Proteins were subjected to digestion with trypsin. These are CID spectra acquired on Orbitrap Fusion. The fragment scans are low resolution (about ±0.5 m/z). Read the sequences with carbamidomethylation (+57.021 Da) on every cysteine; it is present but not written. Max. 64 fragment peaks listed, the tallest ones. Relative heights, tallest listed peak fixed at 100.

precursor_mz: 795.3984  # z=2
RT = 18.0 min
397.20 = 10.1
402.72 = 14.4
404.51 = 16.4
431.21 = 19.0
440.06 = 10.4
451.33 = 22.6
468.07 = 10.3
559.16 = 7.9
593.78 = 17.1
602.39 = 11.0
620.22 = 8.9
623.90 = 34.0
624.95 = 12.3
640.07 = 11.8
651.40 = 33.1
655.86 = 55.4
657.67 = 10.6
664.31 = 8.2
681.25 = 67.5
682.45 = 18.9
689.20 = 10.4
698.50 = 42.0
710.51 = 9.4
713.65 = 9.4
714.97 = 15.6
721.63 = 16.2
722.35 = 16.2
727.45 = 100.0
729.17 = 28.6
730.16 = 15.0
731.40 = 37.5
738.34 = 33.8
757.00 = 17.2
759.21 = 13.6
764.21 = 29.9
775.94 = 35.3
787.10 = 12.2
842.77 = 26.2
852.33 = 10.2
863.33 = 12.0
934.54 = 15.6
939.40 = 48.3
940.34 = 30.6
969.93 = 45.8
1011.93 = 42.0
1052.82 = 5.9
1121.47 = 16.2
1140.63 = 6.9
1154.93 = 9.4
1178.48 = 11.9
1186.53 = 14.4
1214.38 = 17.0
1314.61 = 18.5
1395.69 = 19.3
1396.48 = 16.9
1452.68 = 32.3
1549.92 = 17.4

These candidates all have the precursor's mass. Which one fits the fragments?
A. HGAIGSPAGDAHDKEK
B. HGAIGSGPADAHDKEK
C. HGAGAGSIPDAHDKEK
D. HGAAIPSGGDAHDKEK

Selected: C, HGAGAGSIPDAHDKEK.

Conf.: firm, 99%
Ion assignments: 404.51 y3+, 451.33 b6+, 593.78 b13++, 651.40 b8+, 698.50 y14++, 722.35 b15++, 727.45 y6+, 863.33 b10+, 934.54 b11+, 939.40 y8+, 940.34 y8+ isotope, 1052.82 y9+, 1121.47 y10-H2O+, 1186.53 b13+, 1314.61 b14+, 1395.69 y14+, 1452.68 y15+